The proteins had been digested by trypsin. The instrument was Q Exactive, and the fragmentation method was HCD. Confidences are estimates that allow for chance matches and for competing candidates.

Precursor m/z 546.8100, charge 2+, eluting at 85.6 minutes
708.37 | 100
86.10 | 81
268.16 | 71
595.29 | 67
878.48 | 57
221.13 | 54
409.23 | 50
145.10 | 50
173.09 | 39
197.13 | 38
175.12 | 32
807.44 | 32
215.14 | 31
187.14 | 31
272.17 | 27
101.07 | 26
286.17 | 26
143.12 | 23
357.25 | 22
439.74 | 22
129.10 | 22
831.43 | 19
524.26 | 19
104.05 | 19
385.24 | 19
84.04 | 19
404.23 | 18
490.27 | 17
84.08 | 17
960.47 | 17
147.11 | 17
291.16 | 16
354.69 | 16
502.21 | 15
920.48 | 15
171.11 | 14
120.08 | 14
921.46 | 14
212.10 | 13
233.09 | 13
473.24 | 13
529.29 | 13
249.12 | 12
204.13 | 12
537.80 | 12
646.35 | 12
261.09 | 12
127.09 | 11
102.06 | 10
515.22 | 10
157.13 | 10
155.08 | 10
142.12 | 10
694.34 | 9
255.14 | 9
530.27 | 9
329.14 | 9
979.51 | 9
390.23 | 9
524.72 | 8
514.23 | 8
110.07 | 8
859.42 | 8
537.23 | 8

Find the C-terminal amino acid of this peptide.
Arginine [R].

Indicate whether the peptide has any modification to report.
None.

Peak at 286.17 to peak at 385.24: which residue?
Spacing 99.07 -> valine (V), residue mass 99.07.

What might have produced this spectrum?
{"LTAVLADHPR": "firm"}

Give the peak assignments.
mz,ion
708.37,y6
86.10,immonium L/I
268.16,b3-18
595.29,y5
878.48,y8
409.23,y3
145.10,int. TA-28
173.09,int. TA
197.13,b2-18
175.12,y1
807.44,y7
215.14,b2
187.14,a2
272.17,y2
286.17,b3
143.12,int. AV-28
357.25,a4
439.74,y8^2
385.24,b4
404.23,y7^2
490.27,y9^2
354.69,y6^2
171.11,int. AV
155.08,int. TA-18
255.14,y2-17
110.07,immonium H

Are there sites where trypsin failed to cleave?
It has none.

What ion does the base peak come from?
m/z 708.37 = y6; the last 6 residues (LADHPR), charge 1+.

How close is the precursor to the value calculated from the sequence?
Calc. m/z 546.8116, error -3.0 ppm.